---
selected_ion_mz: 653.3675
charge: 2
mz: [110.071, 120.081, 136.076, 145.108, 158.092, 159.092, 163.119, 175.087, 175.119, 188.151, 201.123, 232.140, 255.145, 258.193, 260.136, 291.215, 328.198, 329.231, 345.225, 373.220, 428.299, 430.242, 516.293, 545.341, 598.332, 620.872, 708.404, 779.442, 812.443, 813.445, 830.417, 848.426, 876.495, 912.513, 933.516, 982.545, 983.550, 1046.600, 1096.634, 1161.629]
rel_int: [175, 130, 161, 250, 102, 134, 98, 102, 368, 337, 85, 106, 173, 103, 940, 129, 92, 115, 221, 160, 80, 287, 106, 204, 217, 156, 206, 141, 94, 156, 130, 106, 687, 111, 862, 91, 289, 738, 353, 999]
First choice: [iTRAQ4plex]-DLGPAYSILGR
Conf.: 99%
Next best: n/a
Monoisotopic mass: 1304.7210 Da
Share of listed intensity explained: 61%
Backbone bonds with an ion: 10 of 10
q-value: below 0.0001
From protein: Ciliary microtubule associated protein 1A (Cimap1a, Q920N1)
Organism: Mus musculus
Neutral mass: 1304.720 Da
Order not fixed by the main ion series: none
Fragment annotation: 175.119 is y1 +R; 232.140 is y2 +G; 345.225 is y3 +L; 545.341 is y5 +SI; 708.404 is y6 +Y; 779.442 is y7 +A; 876.495 is y8 +P; 933.516 is y9 +G; 1046.600 is y10 +L; 260.136 is b1 +[iTRAQ4plex]-D; 373.220 is b2 +L; 430.242 is b3 +G; 598.332 is b5 +PA; 848.426 is b7 +YS; 158.092 is y1-NH3; 328.198 is y3-NH3; 830.417 is b7-H2O; 201.123 is internal SI; 136.076 is immonium Y; 145.108 is cleaved tag

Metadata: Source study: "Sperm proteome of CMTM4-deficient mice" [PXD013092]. Material from Mus musculus was analysed. Sample conditions: material: sperm; itraq mix: Cmtm4 knockout and wild type. The protein sample was treated with trypsin for digestion. Analysis was carried out on Q Exactive.